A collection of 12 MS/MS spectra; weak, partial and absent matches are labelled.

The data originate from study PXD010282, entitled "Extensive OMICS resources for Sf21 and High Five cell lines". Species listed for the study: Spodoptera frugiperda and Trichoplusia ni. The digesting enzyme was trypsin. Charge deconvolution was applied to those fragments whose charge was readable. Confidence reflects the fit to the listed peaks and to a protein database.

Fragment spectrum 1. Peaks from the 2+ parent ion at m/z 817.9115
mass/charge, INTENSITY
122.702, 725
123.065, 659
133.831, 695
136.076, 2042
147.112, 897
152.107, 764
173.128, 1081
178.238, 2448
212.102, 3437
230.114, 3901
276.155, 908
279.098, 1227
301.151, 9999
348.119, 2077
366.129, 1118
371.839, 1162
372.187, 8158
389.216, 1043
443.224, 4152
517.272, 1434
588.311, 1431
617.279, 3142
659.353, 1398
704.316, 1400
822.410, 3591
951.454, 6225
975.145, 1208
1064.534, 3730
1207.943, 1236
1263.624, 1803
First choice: [Carbamyl]-SVAAAQIEYAAQNQK
Probability: 90%
Alternative assignments: none
Ion assignments:
| m/z | ion |
|---|---|
| 301.15 | b3 |
| 372.19 | b4 |
| 951.45 | y8 |
| 443.22 | b5 |
| 230.11 | b2 |
| 1064.53 | y9 |
| 822.41 | y7 |
| 212.10 | b2-18 |
| 136.08 | imm(Y) |
| 1263.62 | y11 |
| 517.27 | y4 |
| 588.31 | y5 |
| 659.35 | y6 |
| 389.22 | y3 |
| 147.11 | y1 |

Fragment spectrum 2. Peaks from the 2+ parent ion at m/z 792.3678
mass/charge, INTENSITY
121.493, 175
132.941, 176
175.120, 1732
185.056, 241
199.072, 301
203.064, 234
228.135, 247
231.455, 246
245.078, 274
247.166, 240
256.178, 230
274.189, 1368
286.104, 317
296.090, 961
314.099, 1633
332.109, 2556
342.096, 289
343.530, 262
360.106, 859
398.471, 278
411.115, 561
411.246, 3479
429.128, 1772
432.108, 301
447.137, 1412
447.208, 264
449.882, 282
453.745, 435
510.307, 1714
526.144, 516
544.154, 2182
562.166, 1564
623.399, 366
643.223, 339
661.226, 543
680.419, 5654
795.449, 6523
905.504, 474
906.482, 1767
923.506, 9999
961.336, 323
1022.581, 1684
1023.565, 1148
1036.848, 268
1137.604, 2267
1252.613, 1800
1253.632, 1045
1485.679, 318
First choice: [Formyl]-SSEDDVQDGLVHVR
Probability: 90%
Alternative assignments: none
Ion assignments:
| m/z | ion |
|---|---|
| 923.51 | y8 |
| 795.45 | y7 |
| 680.42 | y6 |
| 411.25 | y3 |
| 332.11 | b3 |
| 1137.60 | y10 |
| 544.15 | b5-18 |
| 1252.61 | y11 |
| 429.13 | b4-18 |
| 906.48 | y8-17 |
| 175.12 | y1 |
| 510.31 | y4 |
| 1022.58 | y9 |
| 314.10 | b3-18 |
| 562.17 | b5 |
| 447.14 | b4 |
| 274.19 | y2 |
| 360.11 | int. EDD |
| 661.23 | b6 |
| 905.50 | y8-18 |
| 453.75 | y8-17(2+) |
| 623.40 | y5 |
| 643.22 | b6-18 |
| 961.34 | b9 |
| 342.10 | int. EDD-18 |
| 245.08 | int. ED |
| 228.14 | int. VQ |
| 185.06 | b2-18 |
| 203.06 | b2 |
| 256.18 | y2-18 |

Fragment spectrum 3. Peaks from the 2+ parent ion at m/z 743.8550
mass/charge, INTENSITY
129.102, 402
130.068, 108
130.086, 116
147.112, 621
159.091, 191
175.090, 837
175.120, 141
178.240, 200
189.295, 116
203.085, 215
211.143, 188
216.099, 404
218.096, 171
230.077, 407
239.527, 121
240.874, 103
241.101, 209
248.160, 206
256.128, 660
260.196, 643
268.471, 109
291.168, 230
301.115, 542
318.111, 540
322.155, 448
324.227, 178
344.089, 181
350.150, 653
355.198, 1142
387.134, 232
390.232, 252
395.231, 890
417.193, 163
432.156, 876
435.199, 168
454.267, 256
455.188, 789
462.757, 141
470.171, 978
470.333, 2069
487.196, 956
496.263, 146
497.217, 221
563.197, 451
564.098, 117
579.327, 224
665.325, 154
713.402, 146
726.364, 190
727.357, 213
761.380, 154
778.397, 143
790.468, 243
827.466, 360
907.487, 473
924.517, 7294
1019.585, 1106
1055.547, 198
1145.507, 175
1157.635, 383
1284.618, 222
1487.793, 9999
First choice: MAN[Deamidated]NMPNNEPILK
Probability: 95%
Alternative assignments: none
Ion assignments:
| m/z | ion |
|---|---|
| 924.52 | y8 |
| 470.33 | y4 |
| 432.16 | b4 |
| 175.09 | a2 |
| 455.19 | int. PNNE |
| 260.20 | y2 |
| 147.11 | y1 |
| 301.12 | int. AN[Deamidated]N |
| 318.11 | b3 |
| 907.49 | y8-17 |
| 563.20 | b5 |
| 129.10 | y1-18 |
| 827.47 | y7 |
| 1284.62 | y11 |
| 203.09 | b2 |
| 1055.55 | y9 |
| 324.23 | int. PIL |
| 665.33 | int. PNNEPI |
| 462.76 | y8(2+) |
| 130.09 | y1-17 |

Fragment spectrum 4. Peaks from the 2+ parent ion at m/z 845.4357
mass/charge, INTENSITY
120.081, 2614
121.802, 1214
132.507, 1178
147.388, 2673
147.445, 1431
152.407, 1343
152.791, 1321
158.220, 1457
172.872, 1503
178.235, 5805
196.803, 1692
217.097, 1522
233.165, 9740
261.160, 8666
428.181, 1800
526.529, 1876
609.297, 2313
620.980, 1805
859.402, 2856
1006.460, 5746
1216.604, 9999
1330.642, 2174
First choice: FIVNPIFSQHTN[Deamidated]GSK
Probability: 80%
Alternative assignments: FIVNPIFSQ[Deamidated]HTNGSK [5%]
Ion assignments (first sequence):
| m/z | ion |
|---|---|
| 1216.60 | y11 |
| 233.17 | a2 |
| 261.16 | b2 |
| 1006.46 | y9 |
| 859.40 | y8 |
| 120.08 | imm(F) |
| 1330.64 | y12 |

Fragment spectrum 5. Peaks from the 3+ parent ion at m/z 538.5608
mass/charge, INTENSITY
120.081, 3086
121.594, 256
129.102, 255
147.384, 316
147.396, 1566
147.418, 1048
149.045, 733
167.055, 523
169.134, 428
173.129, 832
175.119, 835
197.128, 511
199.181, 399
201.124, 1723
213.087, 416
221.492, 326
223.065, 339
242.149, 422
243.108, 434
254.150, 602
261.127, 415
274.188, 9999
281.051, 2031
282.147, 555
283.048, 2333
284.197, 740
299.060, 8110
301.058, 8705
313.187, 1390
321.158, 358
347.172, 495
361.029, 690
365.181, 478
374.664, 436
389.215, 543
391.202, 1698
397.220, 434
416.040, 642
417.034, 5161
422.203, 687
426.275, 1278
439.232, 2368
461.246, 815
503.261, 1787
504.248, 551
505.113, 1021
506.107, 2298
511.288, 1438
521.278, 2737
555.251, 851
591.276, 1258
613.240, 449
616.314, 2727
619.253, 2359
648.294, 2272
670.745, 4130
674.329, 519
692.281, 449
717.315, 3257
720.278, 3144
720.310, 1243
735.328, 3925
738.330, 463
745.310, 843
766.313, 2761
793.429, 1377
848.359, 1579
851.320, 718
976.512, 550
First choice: M[Oxidation]REEGFMS[Dehydrated]GSDDVR
Probability: 60%
Alternative assignments: none
Ion assignments:
| m/z | ion |
|---|---|
| 274.19 | y2 |
| 670.75 | b12(2+) |
| 717.32 | y7 |
| 720.28 | b13(2+) |
| 120.08 | imm(F) |
| 766.31 | b6 |
| 619.25 | b5 |
| 648.29 | y6 |
| 848.36 | y8 |
| 591.28 | y5 |
| 555.25 | b5-64 |
| 175.12 | y1 |
| 504.25 | y4 |
| 389.22 | y3 |
| 738.33 | a6 |
| 613.24 | b11(2+) |
| 374.66 | b6-18(2+) |

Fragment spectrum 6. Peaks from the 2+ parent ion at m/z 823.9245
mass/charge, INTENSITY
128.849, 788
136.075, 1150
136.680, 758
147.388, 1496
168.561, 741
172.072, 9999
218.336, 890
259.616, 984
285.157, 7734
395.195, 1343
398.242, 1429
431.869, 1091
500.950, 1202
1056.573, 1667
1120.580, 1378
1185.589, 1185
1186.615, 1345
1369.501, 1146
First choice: [Carbamyl]-QILEGANLEQITM[Oxidation]K
Probability: 40%
Alternative assignments: none
Ion assignments:
| m/z | ion |
|---|---|
| 172.07 | b1 |
| 285.16 | b2 |
| 1056.57 | y10-64 |
| 398.24 | b3 |
| 1120.58 | y10 |
| 395.20 | y3 |

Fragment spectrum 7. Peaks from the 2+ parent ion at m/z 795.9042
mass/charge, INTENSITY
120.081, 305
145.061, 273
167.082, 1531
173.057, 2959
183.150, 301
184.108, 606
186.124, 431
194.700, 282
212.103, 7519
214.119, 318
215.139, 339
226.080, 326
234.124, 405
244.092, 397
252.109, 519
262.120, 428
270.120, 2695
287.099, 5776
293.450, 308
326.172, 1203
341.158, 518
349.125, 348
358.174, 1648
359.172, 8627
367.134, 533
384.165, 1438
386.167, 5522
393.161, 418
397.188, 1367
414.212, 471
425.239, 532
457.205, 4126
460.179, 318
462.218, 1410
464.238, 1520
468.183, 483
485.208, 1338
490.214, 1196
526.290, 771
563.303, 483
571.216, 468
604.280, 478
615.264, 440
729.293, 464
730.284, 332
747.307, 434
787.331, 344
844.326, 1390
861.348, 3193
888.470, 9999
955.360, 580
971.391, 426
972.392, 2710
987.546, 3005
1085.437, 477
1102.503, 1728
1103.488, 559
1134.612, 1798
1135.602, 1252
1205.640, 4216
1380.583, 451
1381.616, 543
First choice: [Carbamyl]-ENVAFVPIDVTSEK
Probability: 90%
Alternative assignments: none
Ion assignments:
| m/z | ion |
|---|---|
| 888.47 | y8 |
| 287.10 | b2 |
| 386.17 | b3 |
| 1205.64 | y11 |
| 457.21 | b4 |
| 987.55 | y9 |
| 173.06 | b1 |
| 1134.61 | y10 |
| 358.17 | a3 |
| 464.24 | y4 |
| 326.17 | int. PID |
| 526.29 | int. PIDVT |
| 425.24 | int. VPID |
| 563.30 | y5 |
| 604.28 | b5 |
| 186.12 | int. NV-28 |
| 214.12 | int. NV |
| 120.08 | imm(F) |
| 145.06 | a1 |

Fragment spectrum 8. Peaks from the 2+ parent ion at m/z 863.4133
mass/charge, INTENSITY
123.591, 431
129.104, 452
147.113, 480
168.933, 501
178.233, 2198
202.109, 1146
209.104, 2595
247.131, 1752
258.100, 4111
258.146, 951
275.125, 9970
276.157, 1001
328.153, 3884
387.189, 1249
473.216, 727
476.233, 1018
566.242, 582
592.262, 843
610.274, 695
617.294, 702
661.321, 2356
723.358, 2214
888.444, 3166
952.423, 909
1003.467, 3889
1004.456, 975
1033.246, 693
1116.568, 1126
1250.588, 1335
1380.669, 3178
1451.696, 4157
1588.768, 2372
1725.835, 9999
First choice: HHATYIN[Deamidated]NLNAAEEK
Probability: 95%
Alternative assignments: none
Ion assignments:
| m/z | ion |
|---|---|
| 275.13 | b2 |
| 1451.70 | y13 |
| 1003.47 | y9 |
| 328.15 | b3-18 |
| 1380.67 | y12 |
| 888.44 | y8 |
| 209.10 | int. HA |
| 1588.77 | y14 |
| 661.32 | y6 |
| 723.36 | b6 |
| 247.13 | a2 |
| 1250.59 | b11 |
| 387.19 | y3-18 |
| 1116.57 | y10 |
| 476.23 | y4 |
| 276.16 | y2 |
| 258.15 | y2-18 |
| 952.42 | b8 |
| 592.26 | b5-18 |
| 473.22 | int. HATY |
| 617.29 | b11-17(2+) |
| 610.27 | b5 |
| 147.11 | y1 |
| 129.10 | y1-18 |

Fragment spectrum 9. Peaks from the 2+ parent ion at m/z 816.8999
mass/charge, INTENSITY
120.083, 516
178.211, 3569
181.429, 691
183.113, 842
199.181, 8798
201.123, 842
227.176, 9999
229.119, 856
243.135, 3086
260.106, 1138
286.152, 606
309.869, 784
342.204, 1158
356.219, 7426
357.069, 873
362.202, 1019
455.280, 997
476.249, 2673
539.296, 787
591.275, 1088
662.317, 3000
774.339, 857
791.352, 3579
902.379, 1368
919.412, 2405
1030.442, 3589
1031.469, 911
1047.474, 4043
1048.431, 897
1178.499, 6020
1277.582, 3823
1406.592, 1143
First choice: ILEVMQQEAN[Deamidated]NTNK
Probability: 95%
Alternative assignments: none
Ion assignments:
| m/z | ion |
|---|---|
| 227.18 | b2 |
| 199.18 | a2 |
| 356.22 | b3 |
| 1178.50 | y10 |
| 1047.47 | y9 |
| 1277.58 | y11 |
| 1030.44 | y9-17 |
| 791.35 | y7 |
| 243.14 | int. LE |
| 662.32 | y6 |
| 476.25 | y4 |
| 919.41 | y8 |
| 902.38 | y8-17 |
| 342.20 | int. LEV |
| 260.11 | int. MQ |
| 591.28 | y5 |
| 362.20 | y3 |
| 455.28 | b4 |
| 774.34 | y7-17 |
| 229.12 | int. EV |
| 201.12 | int. EV-28 |

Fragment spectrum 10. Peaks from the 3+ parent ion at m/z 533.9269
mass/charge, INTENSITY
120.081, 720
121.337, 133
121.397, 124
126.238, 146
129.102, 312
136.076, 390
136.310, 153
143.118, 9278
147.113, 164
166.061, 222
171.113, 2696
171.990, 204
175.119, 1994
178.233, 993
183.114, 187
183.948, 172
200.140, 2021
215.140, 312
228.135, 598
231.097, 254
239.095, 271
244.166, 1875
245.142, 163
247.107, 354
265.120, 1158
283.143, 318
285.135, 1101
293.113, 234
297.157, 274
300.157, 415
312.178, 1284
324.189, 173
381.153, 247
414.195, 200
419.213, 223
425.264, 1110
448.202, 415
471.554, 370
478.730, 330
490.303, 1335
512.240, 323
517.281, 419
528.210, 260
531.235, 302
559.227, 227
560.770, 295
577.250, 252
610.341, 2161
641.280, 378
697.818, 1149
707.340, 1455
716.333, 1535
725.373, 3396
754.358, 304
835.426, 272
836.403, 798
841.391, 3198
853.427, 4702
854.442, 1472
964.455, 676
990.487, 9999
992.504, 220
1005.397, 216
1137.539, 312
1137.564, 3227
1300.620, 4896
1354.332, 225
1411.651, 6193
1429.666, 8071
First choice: GLEYFHQN[Deamidated]GQIHR
Probability: 99%
Alternative assignments: none
Ion assignments:
| m/z | ion |
|---|---|
| 990.49 | y8 |
| 143.12 | a2 |
| 1429.67 | y11 |
| 1411.65 | y11-18 |
| 1300.62 | y10 |
| 853.43 | y7 |
| 725.37 | y6 |
| 1137.56 | y9 |
| 171.11 | b2 |
| 610.34 | y5 |
| 175.12 | y1 |
| 312.18 | y2 |
| 265.12 | int. EY-28 |
| 425.26 | y3 |
| 285.14 | int. FH |
| 836.40 | y7-17 |
| 120.08 | imm(F) |
| 300.16 | b3 |
| 448.20 | int. YFH |
| 136.08 | imm(Y) |
| 560.77 | y9-17(2+) |
| 297.16 | y5-17(2+) |
| 381.15 | int. HQN[Deamidated] |
| 293.11 | int. EY |

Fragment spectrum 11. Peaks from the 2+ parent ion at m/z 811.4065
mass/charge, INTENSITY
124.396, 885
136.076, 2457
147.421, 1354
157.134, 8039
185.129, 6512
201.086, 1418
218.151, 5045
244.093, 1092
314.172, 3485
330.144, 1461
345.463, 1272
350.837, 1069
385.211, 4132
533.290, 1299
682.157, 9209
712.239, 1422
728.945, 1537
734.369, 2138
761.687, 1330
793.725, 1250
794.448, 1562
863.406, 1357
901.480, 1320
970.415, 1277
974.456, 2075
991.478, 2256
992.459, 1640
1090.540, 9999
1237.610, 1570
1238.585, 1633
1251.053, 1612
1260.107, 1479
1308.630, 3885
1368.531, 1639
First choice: AIEAFVQESNSN[Deamidated]IAK
Probability: 75%
Alternative assignments: AIEAFVQESN[Deamidated]SNIAK [15%]
Ion assignments (first sequence):
| m/z | ion |
|---|---|
| 1090.54 | y10 |
| 157.13 | a2 |
| 185.13 | b2 |
| 218.15 | y2 |
| 385.21 | b4 |
| 1308.63 | y12 |
| 314.17 | b3 |
| 991.48 | y9 |
| 734.37 | y7 |
| 974.46 | y9-17 |
| 1237.61 | y11 |
| 201.09 | int. EA |
| 863.41 | y8 |
| 533.29 | y5 |

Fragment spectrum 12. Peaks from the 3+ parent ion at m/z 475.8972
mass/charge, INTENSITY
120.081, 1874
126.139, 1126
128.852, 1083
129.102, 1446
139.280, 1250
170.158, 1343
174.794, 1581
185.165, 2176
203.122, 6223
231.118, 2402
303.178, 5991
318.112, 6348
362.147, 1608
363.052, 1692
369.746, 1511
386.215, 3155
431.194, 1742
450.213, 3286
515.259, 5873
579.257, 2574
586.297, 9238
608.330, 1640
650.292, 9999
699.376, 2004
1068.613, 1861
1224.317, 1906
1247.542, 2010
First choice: MVMADLLAEM[Oxidation]AGR picked at isotope +2
Probability: 90%
Alternative assignments: none
Ion assignments:
| m/z | ion |
|---|---|
| 650.29 | y6 |
| 586.30 | y6-64 |
| 318.11 | int. MAD |
| 203.12 | a2 |
| 303.18 | y3 |
| 515.26 | y5-64 |
| 450.21 | y4 |
| 386.22 | y4-64 |
| 579.26 | y5 |
| 231.12 | b2 |
| 699.38 | y7-64 |
| 431.19 | int. MADL |